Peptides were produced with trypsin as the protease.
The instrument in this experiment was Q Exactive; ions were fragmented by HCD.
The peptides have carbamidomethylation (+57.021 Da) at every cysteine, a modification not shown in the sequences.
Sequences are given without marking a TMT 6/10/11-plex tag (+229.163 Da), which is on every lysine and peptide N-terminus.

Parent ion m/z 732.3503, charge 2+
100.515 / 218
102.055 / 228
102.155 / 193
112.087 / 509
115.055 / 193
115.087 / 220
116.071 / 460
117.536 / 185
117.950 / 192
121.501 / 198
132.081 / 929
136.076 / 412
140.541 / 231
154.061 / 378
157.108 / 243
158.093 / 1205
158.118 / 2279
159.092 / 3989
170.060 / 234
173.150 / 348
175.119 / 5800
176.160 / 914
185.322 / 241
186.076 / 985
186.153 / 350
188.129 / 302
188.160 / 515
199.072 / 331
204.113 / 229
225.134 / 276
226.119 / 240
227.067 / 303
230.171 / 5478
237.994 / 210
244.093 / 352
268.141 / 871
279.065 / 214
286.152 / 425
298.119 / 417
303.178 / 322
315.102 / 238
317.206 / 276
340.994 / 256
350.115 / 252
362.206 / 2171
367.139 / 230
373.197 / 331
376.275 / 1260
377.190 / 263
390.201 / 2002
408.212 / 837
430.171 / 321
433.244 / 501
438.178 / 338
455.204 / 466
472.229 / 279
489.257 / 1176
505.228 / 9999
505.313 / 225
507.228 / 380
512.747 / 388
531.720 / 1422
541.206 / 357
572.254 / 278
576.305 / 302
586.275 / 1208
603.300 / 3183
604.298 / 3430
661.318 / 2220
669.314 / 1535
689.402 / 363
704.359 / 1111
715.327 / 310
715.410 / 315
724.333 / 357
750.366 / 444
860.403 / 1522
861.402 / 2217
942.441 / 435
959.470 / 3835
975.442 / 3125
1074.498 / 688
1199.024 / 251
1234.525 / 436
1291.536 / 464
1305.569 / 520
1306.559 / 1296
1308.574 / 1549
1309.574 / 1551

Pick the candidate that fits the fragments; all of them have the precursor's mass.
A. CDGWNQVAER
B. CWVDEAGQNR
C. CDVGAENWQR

Answer: C
Matches (b and y ions) = 5 for A, 3 for B and 13 for C.

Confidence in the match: 0.99
Fragment ions: 102.055 is imm E | 112.087 is imm R-NH3 | 157.108 is y1-H2O | 158.093 is y1-NH3 | 159.092 is imm W | 175.119 is y1 | 230.171 is tag ion | 244.093 is EN internal | 286.152 is y2-NH3 | 303.178 is y2 | 362.206 is a1 | 390.201 is b1 | 430.171 is ENW internal | 472.229 is y3-NH3 | 489.257 is y3 | 505.228 is b2 | 576.305 is a3 | 603.300 is y4 | 604.298 is b3 | 661.318 is b4 | 860.403 is y7 | 861.402 is b6 | 942.441 is y8-NH3 | 959.470 is y8 | 975.442 is b7 | 1074.498 is y9